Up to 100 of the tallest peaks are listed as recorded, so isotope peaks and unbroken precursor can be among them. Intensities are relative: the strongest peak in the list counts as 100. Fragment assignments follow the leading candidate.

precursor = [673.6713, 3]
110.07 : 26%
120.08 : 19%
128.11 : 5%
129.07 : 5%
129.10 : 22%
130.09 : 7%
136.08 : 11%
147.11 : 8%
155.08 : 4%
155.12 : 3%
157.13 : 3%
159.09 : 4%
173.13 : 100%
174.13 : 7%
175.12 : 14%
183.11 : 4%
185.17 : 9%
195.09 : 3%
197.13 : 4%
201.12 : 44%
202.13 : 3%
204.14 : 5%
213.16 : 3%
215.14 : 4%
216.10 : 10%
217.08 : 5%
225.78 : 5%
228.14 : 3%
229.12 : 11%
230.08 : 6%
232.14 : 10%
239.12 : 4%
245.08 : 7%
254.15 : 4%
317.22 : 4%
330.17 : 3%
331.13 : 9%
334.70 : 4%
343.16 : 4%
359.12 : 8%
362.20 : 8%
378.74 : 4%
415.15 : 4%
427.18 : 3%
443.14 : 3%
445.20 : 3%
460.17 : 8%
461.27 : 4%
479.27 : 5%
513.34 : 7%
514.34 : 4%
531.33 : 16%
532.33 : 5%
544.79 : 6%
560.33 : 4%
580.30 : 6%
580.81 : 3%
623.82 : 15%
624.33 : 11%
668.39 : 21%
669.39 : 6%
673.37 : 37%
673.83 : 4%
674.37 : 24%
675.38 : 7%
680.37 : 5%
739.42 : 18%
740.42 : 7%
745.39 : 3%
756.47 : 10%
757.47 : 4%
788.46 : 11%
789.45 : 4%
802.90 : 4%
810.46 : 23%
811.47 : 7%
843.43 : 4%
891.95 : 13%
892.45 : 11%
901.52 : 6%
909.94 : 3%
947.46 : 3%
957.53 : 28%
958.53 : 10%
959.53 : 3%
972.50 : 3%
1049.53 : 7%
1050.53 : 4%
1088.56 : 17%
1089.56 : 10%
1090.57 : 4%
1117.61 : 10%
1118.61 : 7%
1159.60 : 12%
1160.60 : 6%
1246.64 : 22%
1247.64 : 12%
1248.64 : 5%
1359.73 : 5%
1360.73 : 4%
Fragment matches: 175.12 y(1) +R; 531.33 y(5); 668.39 y(6) +H; 334.70 y(6)++; 739.42 y(7) +A; 810.46 y(8) +A; 957.53 y(9) +F; 479.27 y(9)++; 1088.56 y(10) +M; 544.79 y(10)++; 1159.60 y(11) +A; 580.30 y(11)++; 1246.64 y(12) +S; 623.82 y(12)++; 1359.73 y(13) +L; 680.37 y(13)++; 909.94 y(17)++; 201.12 b(2) +TV; 183.11 b(2)-H2O; 173.13 a(2); 195.09 internal HG; 216.10 internal TN; 217.08 internal DE-CO; 230.08 internal ND; 245.08 internal DE; 330.17 internal ELS; 331.13 internal TND; 359.12 internal NDE; 445.20 internal DELS; 460.17 internal TNDE; 110.07 imm H; 120.08 imm F; 174.13 a(2) 13C; 202.13 b(2) 13C; 532.33 y(5) 13C; 624.33 y(12)++ 13C; 669.39 y(6) 13C; 740.42 y(7) 13C; 811.47 y(8) 13C; 958.53 y(9) 13C; 959.53 y(9) 13C2; 1089.56 y(10) 13C; 1090.57 y(10) 13C2; 1160.60 y(11) 13C; 1247.64 y(12) 13C; 1248.64 y(12) 13C2; 1360.73 y(13) 13C
Leading candidate: TVTNDELSAMFAAHGTVVR
How sure: 99%
Mods: none
Theoretical neutral mass: 2017.9891 Da
Bond coverage: 11 of 18
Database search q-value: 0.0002
Stretches of unproven order: T1-V2, T3-E6, G15-V18

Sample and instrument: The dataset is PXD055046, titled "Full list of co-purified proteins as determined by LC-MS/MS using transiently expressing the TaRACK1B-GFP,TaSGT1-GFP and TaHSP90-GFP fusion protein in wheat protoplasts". Organism(s): Triticum aestivum. The sample: material: protoplasts; genotype: transient expression of TaSGT1-GFP; treatment: bait TaSGT1-GFP; time: 16 h after transfection; extract: immunoprecipitation eluate. Digestion: trypsin. Ions fragmented via HCD.